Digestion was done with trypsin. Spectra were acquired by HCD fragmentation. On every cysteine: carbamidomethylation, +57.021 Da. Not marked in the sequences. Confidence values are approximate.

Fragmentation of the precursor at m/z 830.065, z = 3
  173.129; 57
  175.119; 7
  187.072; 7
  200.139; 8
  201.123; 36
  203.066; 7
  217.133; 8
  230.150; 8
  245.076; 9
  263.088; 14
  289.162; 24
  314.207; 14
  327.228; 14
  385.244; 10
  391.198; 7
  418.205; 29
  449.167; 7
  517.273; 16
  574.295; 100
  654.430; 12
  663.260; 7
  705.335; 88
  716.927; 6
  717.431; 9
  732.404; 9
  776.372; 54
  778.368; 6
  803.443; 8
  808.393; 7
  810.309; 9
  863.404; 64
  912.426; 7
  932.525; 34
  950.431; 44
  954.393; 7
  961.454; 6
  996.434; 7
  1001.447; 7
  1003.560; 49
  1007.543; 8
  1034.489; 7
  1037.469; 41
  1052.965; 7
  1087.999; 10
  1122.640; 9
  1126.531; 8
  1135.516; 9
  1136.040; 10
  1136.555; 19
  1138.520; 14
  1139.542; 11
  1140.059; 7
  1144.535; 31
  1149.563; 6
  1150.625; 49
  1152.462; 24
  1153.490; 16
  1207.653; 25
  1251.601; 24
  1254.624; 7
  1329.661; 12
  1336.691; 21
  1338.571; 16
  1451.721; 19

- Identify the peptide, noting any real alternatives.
  TVLAIRYDAFGEDSSSAMGVENR, probability 99%

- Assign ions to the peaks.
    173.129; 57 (a2)
  175.119; 7 (y1)
  187.072; 7 (int DA)
  200.139; 8 (none)
  201.123; 36 (b2)
  203.066; 7 (int DS)
  217.133; 8 (none)
  230.150; 8 (none)
  245.076; 9 (int ED)
  263.088; 14 (none)
  289.162; 24 (y2)
  314.207; 14 (b3)
  327.228; 14 (none)
  385.244; 10 (b4)
  391.198; 7 (none)
  418.205; 29 (y3)
  449.167; 7 (int FGED)
  517.273; 16 (y4)
  574.295; 100 (y5)
  654.430; 12 (b6)
  663.260; 7 (none)
  705.335; 88 (y6)
  716.927; 6 (none)
  717.431; 9 (none)
  732.404; 9 (none)
  776.372; 54 (y7)
  778.368; 6 (none)
  803.443; 8 (none)
  808.393; 7 (none)
  810.309; 9 (none)
  863.404; 64 (y8)
  912.426; 7 (none)
  932.525; 34 (b8)
  950.431; 44 (y9)
  954.393; 7 (none)
  961.454; 6 (none)
  996.434; 7 (none)
  1001.447; 7 (none)
  1003.560; 49 (b9)
  1007.543; 8 (none)
  1034.489; 7 (none)
  1037.469; 41 (y10)
  1052.965; 7 (none)
  1087.999; 10 (y20++)
  1122.640; 9 (none)
  1126.531; 8 (none)
  1135.516; 9 (none)
  1136.040; 10 (none)
  1136.555; 19 (none)
  1138.520; 14 (none)
  1139.542; 11 (none)
  1140.059; 7 (none)
  1144.535; 31 (y21++)
  1149.563; 6 (none)
  1150.625; 49 (b10)
  1152.462; 24 (none)
  1153.490; 16 (none)
  1207.653; 25 (b11)
  1251.601; 24 (none)
  1254.624; 7 (none)
  1329.661; 12 (none)
  1336.691; 21 (b12)
  1338.571; 16 (y13)
  1451.721; 19 (b13)

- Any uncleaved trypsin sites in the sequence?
  The number of missed sites is 1: after R6.

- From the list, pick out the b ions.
  b2, b3, b4, b6, b8, b9, b10, b11, b12 and b13.